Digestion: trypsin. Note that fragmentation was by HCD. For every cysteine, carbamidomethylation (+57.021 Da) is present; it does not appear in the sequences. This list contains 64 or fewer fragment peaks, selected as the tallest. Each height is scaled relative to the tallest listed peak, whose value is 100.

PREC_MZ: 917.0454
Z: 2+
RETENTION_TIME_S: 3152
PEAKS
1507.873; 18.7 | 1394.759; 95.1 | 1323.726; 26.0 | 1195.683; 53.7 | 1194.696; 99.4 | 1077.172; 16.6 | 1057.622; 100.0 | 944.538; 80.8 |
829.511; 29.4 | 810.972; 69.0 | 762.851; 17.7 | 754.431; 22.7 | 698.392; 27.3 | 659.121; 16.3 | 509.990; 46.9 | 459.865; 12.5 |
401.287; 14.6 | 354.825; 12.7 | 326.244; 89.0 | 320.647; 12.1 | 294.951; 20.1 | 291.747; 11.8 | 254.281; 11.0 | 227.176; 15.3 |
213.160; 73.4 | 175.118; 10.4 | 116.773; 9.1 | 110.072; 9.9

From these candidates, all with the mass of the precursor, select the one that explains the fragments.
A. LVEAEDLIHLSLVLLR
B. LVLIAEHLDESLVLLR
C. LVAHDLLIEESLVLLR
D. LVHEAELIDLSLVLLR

Candidate B. Count of matched b and y ions: 4 for A, 13 for B, 5 for C and 4 for D.

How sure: 99%
Peak identities:
110.072	imm(H)
175.118	y1+
213.160	b2+
227.176	internal LI
326.244	b3+
401.287	y3+
754.431	y13++
810.972	y14++
829.511	y7+
944.538	y8+
1057.622	y9+
1194.696	y10+
1323.726	y11+
1394.759	y12+
1507.873	y13+